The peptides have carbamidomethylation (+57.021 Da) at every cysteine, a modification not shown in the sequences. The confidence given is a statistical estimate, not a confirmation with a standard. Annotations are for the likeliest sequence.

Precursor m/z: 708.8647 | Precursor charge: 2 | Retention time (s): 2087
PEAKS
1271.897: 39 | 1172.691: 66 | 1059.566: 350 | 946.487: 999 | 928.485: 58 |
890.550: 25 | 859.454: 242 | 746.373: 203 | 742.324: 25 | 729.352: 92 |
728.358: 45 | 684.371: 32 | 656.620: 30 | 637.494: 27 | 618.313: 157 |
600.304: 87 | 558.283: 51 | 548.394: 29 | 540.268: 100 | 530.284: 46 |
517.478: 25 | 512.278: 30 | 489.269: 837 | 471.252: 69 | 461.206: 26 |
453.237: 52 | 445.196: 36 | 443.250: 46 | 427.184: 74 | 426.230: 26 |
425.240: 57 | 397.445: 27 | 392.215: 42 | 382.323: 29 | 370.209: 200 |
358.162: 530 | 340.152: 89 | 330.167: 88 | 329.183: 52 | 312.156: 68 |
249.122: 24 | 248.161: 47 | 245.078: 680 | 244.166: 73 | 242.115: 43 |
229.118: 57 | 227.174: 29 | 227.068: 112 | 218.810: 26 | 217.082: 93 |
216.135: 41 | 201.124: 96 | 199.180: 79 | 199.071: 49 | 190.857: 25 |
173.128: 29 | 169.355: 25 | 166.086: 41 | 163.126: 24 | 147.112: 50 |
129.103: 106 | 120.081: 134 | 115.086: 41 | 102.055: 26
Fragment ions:
248.161 y2
392.215 y4
489.269 y5
618.313 y6
746.373 y7
859.454 y8
946.487 y9
1059.566 y10
530.284 y10^2
245.078 b2
358.162 b3
471.252 b4
558.283 b5
600.304 y6-H2O
728.358 y7-H2O
729.352 y7-NH3
928.485 y9-H2O
227.068 b2-H2O
340.152 b3-H2O
453.237 b4-H2O
540.268 b5-H2O
102.055 a1
217.082 a2
330.167 a3
443.250 a4
173.128 LS-CO internal
199.180 LL-CO internal
201.124 LS internal
216.135 SK internal
227.174 LL internal
229.118 DL internal
242.115 PGS internal
329.183 SLQ internal
370.209 PGSK internal
Leading candidate: EDLLSLQEPGSKT
Confidence: very strong, 99%
Explained intensity: 82%; Organism: Homo sapiens; Neutral mass: 1415.715 Da; Order not shown by the fragments: E1-D2, G10-S11, K12-T13

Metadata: Sample origin: Homo sapiens. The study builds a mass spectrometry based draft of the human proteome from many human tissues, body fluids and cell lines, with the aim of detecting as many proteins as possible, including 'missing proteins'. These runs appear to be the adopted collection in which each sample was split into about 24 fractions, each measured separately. Tandem mass spectra were obtained by HCD.